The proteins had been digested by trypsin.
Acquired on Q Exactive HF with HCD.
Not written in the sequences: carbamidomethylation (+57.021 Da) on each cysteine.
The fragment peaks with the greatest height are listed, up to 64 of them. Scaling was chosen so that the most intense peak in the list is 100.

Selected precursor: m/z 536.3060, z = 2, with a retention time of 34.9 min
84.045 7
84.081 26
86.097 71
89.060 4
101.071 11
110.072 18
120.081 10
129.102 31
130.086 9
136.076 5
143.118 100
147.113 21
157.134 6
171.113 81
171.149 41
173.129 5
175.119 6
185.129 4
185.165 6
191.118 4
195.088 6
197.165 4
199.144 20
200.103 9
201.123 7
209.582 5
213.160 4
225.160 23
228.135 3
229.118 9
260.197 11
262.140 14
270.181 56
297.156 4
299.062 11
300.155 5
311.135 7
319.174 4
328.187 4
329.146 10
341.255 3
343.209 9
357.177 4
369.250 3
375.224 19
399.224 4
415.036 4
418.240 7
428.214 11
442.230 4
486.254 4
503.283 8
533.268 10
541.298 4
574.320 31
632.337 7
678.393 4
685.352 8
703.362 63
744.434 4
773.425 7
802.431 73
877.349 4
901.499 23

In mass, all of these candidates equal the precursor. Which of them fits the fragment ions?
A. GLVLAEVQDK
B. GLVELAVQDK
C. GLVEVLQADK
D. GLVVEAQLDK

D, which is GLVVEAQLDK. Matched ions (b and y): 6 for A, 7 for B, 8 for C and 11 for D.

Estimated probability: 99%
Peaks accounted for: 84.045: immonium E-H2O; 84.081: immonium K-NH3; 86.097: immonium L/I; 101.071: immonium Q; 129.102: y1-H2O; 130.086: y1-NH3; 143.118: a2; 147.113: y1; 171.113: b2; 171.149: int. VV-CO; 185.165: int. LV-CO; 199.144: int. VV; 200.103: int. AQ; 201.123: int. VE-CO; 213.160: int. LV; 229.118: int. VE; 262.140: y2; 270.181: b3; 300.155: int. VEA; 311.135: int. EAQ-H2O; 328.187: int. VVE; 329.146: int. EAQ; 341.255: a4; 357.177: int. QLD; 369.250: b4; 375.224: y3; 399.224: int. VVEA; 428.214: int. VEAQ; 442.230: int. EAQL; 486.254: y4-NH3; 503.283: y4; 574.320: y5; 685.352: y6-H2O; 703.362: y6; 802.431: y7; 901.499: y8